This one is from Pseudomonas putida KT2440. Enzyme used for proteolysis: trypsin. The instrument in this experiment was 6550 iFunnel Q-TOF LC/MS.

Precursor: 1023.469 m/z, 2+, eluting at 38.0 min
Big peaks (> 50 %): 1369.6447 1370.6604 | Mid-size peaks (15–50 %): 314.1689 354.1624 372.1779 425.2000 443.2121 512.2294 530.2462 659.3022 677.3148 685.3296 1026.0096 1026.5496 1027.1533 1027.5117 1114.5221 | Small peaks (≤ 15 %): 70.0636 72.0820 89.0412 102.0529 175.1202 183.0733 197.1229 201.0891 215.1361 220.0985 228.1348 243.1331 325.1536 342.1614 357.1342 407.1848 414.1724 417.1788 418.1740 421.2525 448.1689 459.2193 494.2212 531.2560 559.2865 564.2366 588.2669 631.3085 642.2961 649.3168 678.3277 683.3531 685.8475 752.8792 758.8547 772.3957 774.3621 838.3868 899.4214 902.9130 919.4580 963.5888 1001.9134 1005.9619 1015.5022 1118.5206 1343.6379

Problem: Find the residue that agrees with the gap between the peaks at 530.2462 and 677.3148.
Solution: The observed gap, 147.0686, agrees with the residue mass of phenylalanine (F), 147.0684.

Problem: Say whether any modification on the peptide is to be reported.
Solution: No modifications to list.

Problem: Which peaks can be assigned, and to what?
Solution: 70.06 = P immonium; 72.08 = V immonium; 102.05 = a1+; 175.12 = y1+; 201.09 = int(EA); 215.14 = a2+; 243.13 = b2+; 314.17 = int(IEA); 354.16 = b3-H2O+; 372.18 = b3+; 421.25 = y3+; 425.20 = b4-H2O+; 443.21 = b4+; 512.23 = b5-H2O+; 530.25 = b5+; 649.32 = a6+; 659.30 = b6-H2O+; 677.31 = b6+; 683.35 = y5+; 685.33 = y12++; 758.85 = y13++; 774.36 = b7+; 899.42 = y7+; 1114.52 = y9+; 1369.64 = y12+

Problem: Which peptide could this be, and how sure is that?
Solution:
1. EIEASFPSASQTDFDFVR (0.99)

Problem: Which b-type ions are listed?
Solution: b2, b3, b4, b5, b6 and b7.